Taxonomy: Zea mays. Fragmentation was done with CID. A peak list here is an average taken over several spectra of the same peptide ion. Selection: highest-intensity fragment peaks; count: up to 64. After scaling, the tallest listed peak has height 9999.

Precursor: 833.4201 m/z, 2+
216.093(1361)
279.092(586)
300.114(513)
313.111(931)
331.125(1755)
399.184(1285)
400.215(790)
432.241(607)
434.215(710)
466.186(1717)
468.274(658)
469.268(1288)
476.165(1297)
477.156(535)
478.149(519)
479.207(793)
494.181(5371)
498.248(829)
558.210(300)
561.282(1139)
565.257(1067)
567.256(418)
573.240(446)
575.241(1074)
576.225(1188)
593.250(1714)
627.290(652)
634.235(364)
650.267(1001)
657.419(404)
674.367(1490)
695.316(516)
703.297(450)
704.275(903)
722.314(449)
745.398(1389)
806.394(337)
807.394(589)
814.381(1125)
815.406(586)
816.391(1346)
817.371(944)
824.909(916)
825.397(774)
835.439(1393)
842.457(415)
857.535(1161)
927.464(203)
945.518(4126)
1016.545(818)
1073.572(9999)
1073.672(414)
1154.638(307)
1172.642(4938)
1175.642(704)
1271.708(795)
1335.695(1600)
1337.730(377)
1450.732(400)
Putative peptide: NTDYVGAISAIEDGIK - very high
Modified residues: none
Elemental formula: C72H116N18O27
Monoisotopic mass: 1664.8257 Da
Backbone bonds with an ion: 10 of 15
Stretches of unproven order: N1-T2, I8-S9, D13-K16
Ions assigned: 216.093 b2+, 279.092 int DY, 313.111 b3-H2O+, 331.125 b3+, 432.241 y4+, 466.186 a4+, 476.165 b4-H2O+, 477.156 b4-NH3+, 479.207 int TDYV, 494.181 b4+, 561.282 y5+, 565.257 a5+, 575.241 b5-H2O+, 576.225 b5-NH3+, 593.250 b5+, 650.267 b6+, 674.367 y6+, 703.297 b7-H2O+, 704.275 b7-NH3+, 745.398 y7+, 815.406 y8-NH3+, 816.391 b8-H2O+, 817.371 b8-NH3+, 824.909 p-NH3++, 825.397 p-NH3++ 13C, 945.518 y9+, 1016.545 y10+, 1073.572 y11+, 1154.638 y12-H2O+, 1172.642 y12+, 1335.695 y13+, 1450.732 y14+